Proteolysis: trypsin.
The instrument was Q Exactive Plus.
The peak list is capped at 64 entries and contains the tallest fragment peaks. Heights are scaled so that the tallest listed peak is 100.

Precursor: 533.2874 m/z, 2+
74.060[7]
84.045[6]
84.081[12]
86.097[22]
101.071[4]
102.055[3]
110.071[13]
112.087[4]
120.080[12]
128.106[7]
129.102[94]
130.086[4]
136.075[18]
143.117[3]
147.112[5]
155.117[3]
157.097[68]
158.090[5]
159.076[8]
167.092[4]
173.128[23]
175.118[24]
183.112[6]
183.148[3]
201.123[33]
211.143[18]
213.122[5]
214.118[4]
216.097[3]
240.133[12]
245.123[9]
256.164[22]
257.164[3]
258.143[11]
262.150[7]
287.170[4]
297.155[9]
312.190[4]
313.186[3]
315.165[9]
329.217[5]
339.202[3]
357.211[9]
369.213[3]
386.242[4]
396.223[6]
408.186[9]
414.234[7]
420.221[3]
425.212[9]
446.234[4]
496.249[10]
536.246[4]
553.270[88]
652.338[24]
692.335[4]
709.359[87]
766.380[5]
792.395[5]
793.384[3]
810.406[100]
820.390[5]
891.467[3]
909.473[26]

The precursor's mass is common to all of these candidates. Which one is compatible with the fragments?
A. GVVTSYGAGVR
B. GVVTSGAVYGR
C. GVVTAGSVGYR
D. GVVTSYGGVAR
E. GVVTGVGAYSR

It is E, GVVTGVGAYSR.

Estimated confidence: 99%
Annotated peaks: 74.060 Imm-T, 112.087 Imm-R-NH3, 129.102 a2, 136.075 Imm-Y, 157.097 b2, 158.090 y1-NH3, 159.076 internal TG, 173.128 internal VT-CO, 175.118 y1, 183.112 internal VT-H2O, 201.123 internal VT, 214.118 internal GVG, 240.133 internal VTG-H2O, 245.123 y2-NH3, 256.164 b3, 258.143 internal VTG, 262.150 y2, 315.165 internal TGVG, 329.217 a4, 339.202 b4-H2O, 357.211 b4, 396.223 b5-H2O, 408.186 y3-NH3, 414.234 b5, 425.212 y3, 446.234 y9-H2O 2+, 496.249 y4, 536.246 y5-NH3, 553.270 y5, 652.338 y6, 692.335 y7-NH3, 709.359 y7, 792.395 y8-H2O, 793.384 y8-NH3, 810.406 y8, 909.473 y9